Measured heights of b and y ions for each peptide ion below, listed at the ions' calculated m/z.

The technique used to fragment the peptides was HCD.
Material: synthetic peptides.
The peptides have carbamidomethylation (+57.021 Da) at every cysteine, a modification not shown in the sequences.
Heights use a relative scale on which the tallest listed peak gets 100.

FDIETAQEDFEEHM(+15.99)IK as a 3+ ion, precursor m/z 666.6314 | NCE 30
147.113	17	y1
260.197	11	y2
263.103	100	b2
376.187	13	b3
407.232	19	y3
475.226	4	y7++
505.229	7	b4
532.740	5	y8++
544.291	27	y4
606.277	2	b5
661.290	18	y10++
673.334	24	y5
696.809	33	y11++
747.332	61	y12++
802.376	21	y6
811.854	38	y13++
868.396	28	y14++
925.909	13	y15++
926.391	17	b15++
949.445	22	y7
1064.472	34	y8
1193.514	33	y9
1321.573	9	y10
1392.610	6	y11
1493.658	4	y12

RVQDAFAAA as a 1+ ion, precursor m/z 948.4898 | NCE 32
499.262	100	b4
570.299	8	b5
788.405	8	b7
859.442	8	b8

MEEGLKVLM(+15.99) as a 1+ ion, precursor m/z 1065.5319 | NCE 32
166.053	8	y1
261.090	23	b2
279.137	9	y2
378.206	3	y3
390.133	10	b3
447.154	39	b4
506.301	27	y4
560.238	40	b5
619.385	4	y5
676.406	8	y6
688.333	26	b6
787.402	100	b7
805.449	6	y7
900.486	40	b8

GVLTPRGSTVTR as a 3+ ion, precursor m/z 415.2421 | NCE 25
157.097	8	b2
175.119	1	y1
270.181	1	b3
276.167	1	y2
371.229	1	b4
375.235	1	y3
388.722	1	y7++
437.249	20	y8++
476.283	1	y4
487.773	28	y9++
535.304	16	b11++
544.315	100	y10++
563.315	1	y5
593.849	1	y11++
620.336	1	y6
869.484	1	b9

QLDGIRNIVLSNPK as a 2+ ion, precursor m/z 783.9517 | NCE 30
147.113	12	y1
242.150	4	b2
244.166	100	y2
357.177	1	b3
358.208	11	y3
445.241	19	y4
455.759	4	b8++
505.293	6	b9++
558.325	12	y5
561.835	3	b10++
605.351	1	b11++
605.867	50	y11++
657.393	4	y6
663.380	3	y12++
683.383	1	b6
797.426	1	b7
884.520	1	y8
910.510	7	b8
1009.579	15	b9
1122.663	17	b10
1209.695	13	b11
1323.738	40	b12
1325.754	13	y12
1438.838	2	y13

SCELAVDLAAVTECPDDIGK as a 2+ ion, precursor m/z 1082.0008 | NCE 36
147.113	17	y1
204.134	33	y2
248.070	81	b2
317.218	28	y3
377.113	94	b3
432.245	26	y4
490.197	41	b4
561.234	28	b5
644.325	100	y6
804.356	49	y7
933.398	9	y8
1034.446	23	y9
1133.514	9	y10
1204.551	19	y11
1275.589	7	y12

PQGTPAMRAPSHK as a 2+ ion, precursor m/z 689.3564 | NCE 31
147.113	8	y1
226.119	44	b2
283.140	11	b3
284.172	7	y2
384.188	33	b4
468.257	5	y4
504.258	4	b10++
539.294	7	y5
576.801	7	y11++
616.304	20	b12++
640.830	18	y12++
695.395	5	y6
994.525	100	y9
1094.541	9	b11
1095.573	10	y10
1152.594	41	y11
1231.600	6	b12

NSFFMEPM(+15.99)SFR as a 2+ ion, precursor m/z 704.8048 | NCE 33
175.119	41	y1
202.082	42	b2
349.151	97	b3
556.255	4	y4
653.308	100	y5
782.350	40	y6
913.391	76	y7
1060.459	97	y8
1207.527	7	y9

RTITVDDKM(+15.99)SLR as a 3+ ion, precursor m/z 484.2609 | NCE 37
175.119	42	y1
236.648	3	b4++
258.156	11	b2
288.203	15	y2
325.686	15	y5++
371.240	43	b3
375.235	70	y3
383.200	23	y6++
440.713	2	y7++
472.288	85	b4
522.270	46	y4
571.356	28	b5
650.365	9	y5
686.383	100	b6
765.392	7	y6
801.410	62	b7
880.419	12	y7
929.505	10	b8
979.488	2	y8